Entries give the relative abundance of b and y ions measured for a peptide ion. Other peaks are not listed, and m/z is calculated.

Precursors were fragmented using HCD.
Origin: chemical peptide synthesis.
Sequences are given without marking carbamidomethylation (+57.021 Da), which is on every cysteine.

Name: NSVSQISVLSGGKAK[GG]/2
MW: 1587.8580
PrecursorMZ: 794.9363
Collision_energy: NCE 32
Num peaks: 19
202.082 27 b2
261.156 15 y1
301.151 43 b3
332.193 16 y2
388.183 13 b4
460.288 15 y3
516.241 11 b5
517.309 14 y4
574.331 41 y5
629.325 10 b6
661.363 69 y6
716.357 3 b7
774.447 65 y7
873.515 23 y8
960.547 100 y9
1073.631 35 y10
1201.690 8 y11
1288.722 39 y12
1387.790 5 y13

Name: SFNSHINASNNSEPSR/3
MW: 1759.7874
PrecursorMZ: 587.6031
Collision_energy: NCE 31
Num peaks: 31
175.119 13 y1
180.106 7 y3(2+)
235.108 13 b2
262.151 4 y2
288.143 1 y5(2+)
349.151 2 b3
359.204 100 y3
400.688 5 b7(2+)
436.206 3 b8(2+)
479.723 1 b9(2+)
488.246 33 y4
536.744 1 b10(2+)
573.242 14 b5
575.278 60 y5
593.765 4 b11(2+)
663.313 4 y12(2+)
686.326 16 b6
689.321 35 y6
706.829 1 y13(2+)
763.851 8 y14(2+)
800.369 15 b7
803.364 24 y7
837.385 2 y15(2+)
871.406 20 b8
890.396 8 y8
958.438 8 b9
961.433 3 y9
1072.481 7 b10
1075.476 6 y10
1186.524 1 b11
1188.560 4 y11

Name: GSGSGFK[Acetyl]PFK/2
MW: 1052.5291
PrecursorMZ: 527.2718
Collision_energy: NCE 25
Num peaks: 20
145.061 31 b2
147.113 19 y1
202.082 3 b3
289.114 16 b4
294.181 6 y2
346.136 4 b5
354.708 4 y5(2+)
383.218 11 y6(2+)
391.234 100 y3
426.734 20 y7(2+)
455.245 31 y8(2+)
493.204 3 b6
498.761 11 y9(2+)
561.340 33 y4
663.310 14 b7
708.408 26 y5
765.429 81 y6
852.461 29 y7
907.431 7 b9
909.483 59 y8

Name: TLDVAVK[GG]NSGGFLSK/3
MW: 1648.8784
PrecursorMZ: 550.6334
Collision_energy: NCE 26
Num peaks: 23
147.113 4 y1
215.139 39 b2
234.145 11 y2
330.166 24 b3
347.229 4 y3
429.234 5 b4
494.297 2 y4
500.271 7 b5
526.280 24 y9(2+)
550.291 14 b10(2+)
551.319 11 y5
575.814 30 y10(2+)
599.340 4 b6
608.340 17 y6
611.333 51 y11(2+)
660.867 20 y12(2+)
695.372 18 y7
718.381 100 y13(2+)
774.923 8 y14(2+)
809.415 30 y8
1051.553 23 y9
1150.621 4 y10
1221.659 3 y11

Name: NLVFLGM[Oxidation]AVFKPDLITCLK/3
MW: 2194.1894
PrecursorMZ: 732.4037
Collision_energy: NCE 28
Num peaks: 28
147.113 2 y1
228.134 49 b2
260.197 2 y2
327.203 45 b3
420.228 3 y3
474.271 6 b4
480.265 2 y8(2+)
521.275 5 y4
544.313 2 y9(2+)
587.355 2 b5
617.847 2 y10(2+)
634.359 2 y5
667.381 2 y11(2+)
702.900 3 y12(2+)
747.443 4 y6
776.417 5 y13(2+)
804.928 44 y14(2+)
861.470 32 y15(2+)
862.470 13 y7
935.004 100 y16(2+)
959.523 21 y8
961.518 3 b9
984.539 67 y17(2+)
1087.618 4 y9
1234.686 10 y10
1236.681 1 b11
1333.755 2 y11
1404.792 1 y12

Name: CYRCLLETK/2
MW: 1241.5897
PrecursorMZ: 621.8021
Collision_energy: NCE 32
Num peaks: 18
147.113 46 y1
248.160 100 y2
320.620 4 b4(2+)
324.101 3 b2
377.162 7 b5(2+)
377.203 10 y3
433.704 7 b6(2+)
480.202 9 b3
490.287 6 y4
498.225 8 b7(2+)
548.749 3 b8(2+)
640.233 8 b4
753.317 27 b5
763.402 4 y6
866.401 48 b6
919.503 3 y7
995.444 100 b7
1096.491 20 b8

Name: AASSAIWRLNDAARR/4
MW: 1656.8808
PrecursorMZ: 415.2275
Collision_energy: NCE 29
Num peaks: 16
143.081 12 b2
175.119 8 y1
237.151 29 y4(2+)
386.548 2 y9(3+)
424.242 5 y10(3+)
447.921 11 y11(3+)
473.294 1 y4
476.932 22 y12(3+)
486.278 1 y8(2+)
501.267 1 b6
505.943 100 y13(3+)
529.622 25 y14(3+)
579.318 8 y9(2+)
635.860 5 y10(2+)
671.379 6 y11(2+)
714.895 3 y12(2+)

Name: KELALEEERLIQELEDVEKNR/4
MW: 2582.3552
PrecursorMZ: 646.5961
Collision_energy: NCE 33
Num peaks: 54
175.119 42 y1
209.132 8 y3(2+)
258.145 21 b2
273.653 9 y4(2+)
289.162 26 y2
323.188 47 y5(2+)
371.229 17 b3
380.701 51 y6(2+)
417.257 62 y3
442.266 15 b4
445.222 21 y7(2+)
484.940 2 b12(3+)
501.764 25 y8(2+)
527.954 4 b13(3+)
546.299 100 y4
547.969 4 y13(3+)
549.793 11 b9(2+)
555.350 11 b5
566.286 8 y9(2+)
590.983 25 y14(3+)
606.335 30 b10(2+)
630.315 9 y10(2+)
633.997 8 y15(3+)
645.368 53 y5
662.877 51 b11(2+)
677.011 9 y16(3+)
684.393 8 b6
686.857 4 y11(2+)
714.706 25 y17(3+)
726.906 45 b12(2+)
738.385 34 y18(3+)
743.399 8 y12(2+)
760.395 75 y6
776.080 40 y19(3+)
791.428 81 b13(2+)
813.435 15 b7
819.094 26 y20(3+)
821.450 6 y13(2+)
847.970 15 b14(2+)
885.971 9 y14(2+)
889.437 62 y7
912.491 8 b15(2+)
942.478 6 b8
950.492 19 y15(2+)
970.005 21 b16(2+)
1002.521 13 y8
1015.013 26 y16(2+)
1019.539 2 b17(2+)
1071.556 25 y17(2+)
1098.579 4 b9
1107.074 26 y18(2+)
1131.564 8 y9
1211.663 6 b10
1259.623 2 y10

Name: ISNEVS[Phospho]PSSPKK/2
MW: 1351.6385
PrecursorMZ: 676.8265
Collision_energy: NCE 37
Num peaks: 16
147.113 21 y1
201.123 25 b2
275.208 12 y2
315.166 11 b3
372.261 68 y3
444.209 22 b4
459.293 27 y4
543.277 2 b5
546.325 15 y5
576.768 5 y10(2+)
620.284 7 y11(2+)
643.377 100 y6
810.376 21 y7
909.444 15 y8
1152.530 11 y10
1239.562 9 y11

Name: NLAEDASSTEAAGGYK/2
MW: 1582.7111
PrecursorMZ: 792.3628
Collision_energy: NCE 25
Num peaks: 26
147.113 4 y1
228.134 100 b2
299.171 55 b3
310.176 3 y2
367.198 5 y3
424.219 21 y4
428.214 22 b4
495.256 12 y5
543.241 11 b5
566.293 14 y6
614.278 14 b6
643.281 1 y13(2+)
678.799 12 y14(2+)
695.336 10 y7
701.310 7 b7
735.341 6 y15(2+)
796.384 19 y8
883.416 42 y9
970.448 67 y10
1018.432 1 b10
1041.485 34 y11
1089.469 2 b11
1156.512 68 y12
1160.507 2 b12
1285.554 75 y13
1356.591 91 y14

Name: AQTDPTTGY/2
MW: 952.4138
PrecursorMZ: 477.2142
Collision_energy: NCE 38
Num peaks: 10
182.081 100 y1
200.103 40 b2
239.103 45 y2
301.151 5 b3
340.150 11 y3
416.178 13 b4
441.198 2 y4
513.230 2 b5
538.251 6 y5
614.278 2 b6

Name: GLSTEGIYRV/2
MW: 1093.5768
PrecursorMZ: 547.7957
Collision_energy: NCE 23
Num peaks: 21
118.086 2 y1
171.113 34 b2
258.145 18 b3
274.187 12 y2
359.193 3 b4
368.703 3 y6(2+)
419.227 10 y7(2+)
437.251 35 y3
462.743 30 y8(2+)
488.235 13 b5
489.256 16 b9(2+)
519.285 2 y9(2+)
545.257 3 b6
550.335 12 y4
607.356 100 y5
658.341 5 b7
736.399 55 y6
821.404 2 b8
837.446 41 y7
924.479 89 y8
977.505 1 b9

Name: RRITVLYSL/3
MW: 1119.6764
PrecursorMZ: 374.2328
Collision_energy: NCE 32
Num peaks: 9
132.102 86 y1
219.134 22 y2
264.174 22 b4(2+)
313.708 48 b5(2+)
370.250 100 b6(2+)
451.782 41 b7(2+)
495.298 8 b8(2+)
626.410 25 b5
739.494 30 b6